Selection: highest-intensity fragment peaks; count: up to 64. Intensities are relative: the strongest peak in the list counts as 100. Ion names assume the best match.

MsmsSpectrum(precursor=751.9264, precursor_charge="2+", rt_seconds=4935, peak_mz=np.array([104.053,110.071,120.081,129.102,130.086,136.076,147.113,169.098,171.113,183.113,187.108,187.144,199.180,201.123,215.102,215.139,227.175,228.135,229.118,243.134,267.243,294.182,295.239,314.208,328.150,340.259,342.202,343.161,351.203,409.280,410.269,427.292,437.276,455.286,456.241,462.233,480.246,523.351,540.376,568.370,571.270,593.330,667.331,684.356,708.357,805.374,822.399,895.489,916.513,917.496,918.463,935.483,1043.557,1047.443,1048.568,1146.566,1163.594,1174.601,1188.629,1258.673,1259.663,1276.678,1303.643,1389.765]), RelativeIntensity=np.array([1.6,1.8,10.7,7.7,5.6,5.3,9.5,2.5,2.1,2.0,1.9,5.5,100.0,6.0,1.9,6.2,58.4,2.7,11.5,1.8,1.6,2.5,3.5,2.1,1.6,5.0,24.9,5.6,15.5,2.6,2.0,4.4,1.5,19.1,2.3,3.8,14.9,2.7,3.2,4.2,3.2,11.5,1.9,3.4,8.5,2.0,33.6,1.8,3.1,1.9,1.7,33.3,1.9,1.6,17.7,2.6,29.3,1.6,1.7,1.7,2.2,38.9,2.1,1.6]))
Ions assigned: 147.113 (y1) | 294.182 (y2) | 351.203 (y3) | 480.246 (y4) | 593.330 (y5) | 708.357 (y6) | 822.399 (y7) | 935.483 (y8) | 1048.568 (y9) | 1163.594 (y10) | 1276.678 (y11) | 1389.765 (y12) | 227.175 (b2) | 340.259 (b3) | 455.286 (b4) | 568.370 (b5) | 129.102 (y1-H2O) | 130.086 (y1-NH3) | 462.233 (y4-H2O) | 805.374 (y7-NH3) | 918.463 (y8-NH3) | 1146.566 (y10-NH3) | 1258.673 (y11-H2O) | 1259.663 (y11-NH3) | 437.276 (b4-H2O) | 199.180 (a2) | 427.292 (a4) | 540.376 (a5) | 201.123 (internal-LD-CO) | 215.139 (internal-IE-CO) | 228.135 (internal-LN) | 229.118 (internal-LD) | 243.134 (internal-IE) | 342.202 (internal-ILD) | 343.161 (internal-LND) | 120.081 (immonium F)
Leading candidate: LILDLLNDIEGFK
Assignment confidence: 0.99
Modified residues: none
Elemental formula: C70H115N15O21
Explained intensity: 88%
Bonds covered: 12 of 12
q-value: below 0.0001
Order taken from the database: none

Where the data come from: Material from Maribacter sp. MAR_2009_72 was analysed. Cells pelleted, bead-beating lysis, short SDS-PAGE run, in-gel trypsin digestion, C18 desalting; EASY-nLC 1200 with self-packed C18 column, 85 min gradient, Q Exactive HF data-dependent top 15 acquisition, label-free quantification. Experimental condition: strain: MAR_2009_72 (DSM 29384); material: cells; medium: HaHa_100V with 0.3 g/L casamino acids; treatment: galactose; dose: 2 g/L; time: harvest at OD600 0.25. The protein sample was treated with trypsin for digestion. The instrument in this experiment was Q Exactive HF; ions were fragmented by HCD.